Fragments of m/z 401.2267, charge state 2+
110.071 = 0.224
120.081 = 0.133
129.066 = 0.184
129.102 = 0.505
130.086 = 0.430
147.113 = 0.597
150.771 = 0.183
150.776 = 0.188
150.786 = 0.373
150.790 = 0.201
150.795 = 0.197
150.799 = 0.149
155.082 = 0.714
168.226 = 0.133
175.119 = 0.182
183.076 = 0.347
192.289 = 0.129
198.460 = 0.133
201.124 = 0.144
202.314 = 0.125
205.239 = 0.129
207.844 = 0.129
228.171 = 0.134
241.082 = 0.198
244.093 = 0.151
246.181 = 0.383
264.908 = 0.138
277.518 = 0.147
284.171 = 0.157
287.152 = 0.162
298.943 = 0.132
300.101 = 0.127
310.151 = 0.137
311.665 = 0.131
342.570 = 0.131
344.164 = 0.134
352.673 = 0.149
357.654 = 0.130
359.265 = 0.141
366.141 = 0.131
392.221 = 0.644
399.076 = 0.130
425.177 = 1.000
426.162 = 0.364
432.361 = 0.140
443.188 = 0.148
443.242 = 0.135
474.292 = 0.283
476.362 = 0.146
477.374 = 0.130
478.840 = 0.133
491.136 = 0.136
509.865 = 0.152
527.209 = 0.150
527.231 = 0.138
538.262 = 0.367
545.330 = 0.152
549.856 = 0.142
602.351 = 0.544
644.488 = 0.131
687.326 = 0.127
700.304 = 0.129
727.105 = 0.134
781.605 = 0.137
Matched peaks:
y1-H2O 129.102
y1-NH3 130.086
y1 147.113
b2-NH3 183.076
y2-H2O 228.171
int(GAD) 244.093
y2 246.181
b4-H2O 310.151
y3 359.265
parent-H2O++ 392.221
b5-H2O 425.177
b5-NH3 426.162
b5 443.188
y4 474.292
b6-H2O 538.262
y5 545.330
y6 602.351
Top hit: QAGADIVK
How sure: 99%
Other candidates: -
Formula: C34H60N10O12
Calculated mass: 800.4392 Da
Precursor error: -0.5 ppm
Share of listed intensity explained: 45%
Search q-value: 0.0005
Species: Chlamydomonas reinhardtii
Observed mass: 800.439 Da

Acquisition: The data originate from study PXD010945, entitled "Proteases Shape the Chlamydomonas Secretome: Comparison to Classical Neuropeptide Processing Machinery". The sample analysed here came from Chlamydomonas reinhardtii. The sample was digested using trypsin. Data acquired on Orbitrap Fusion.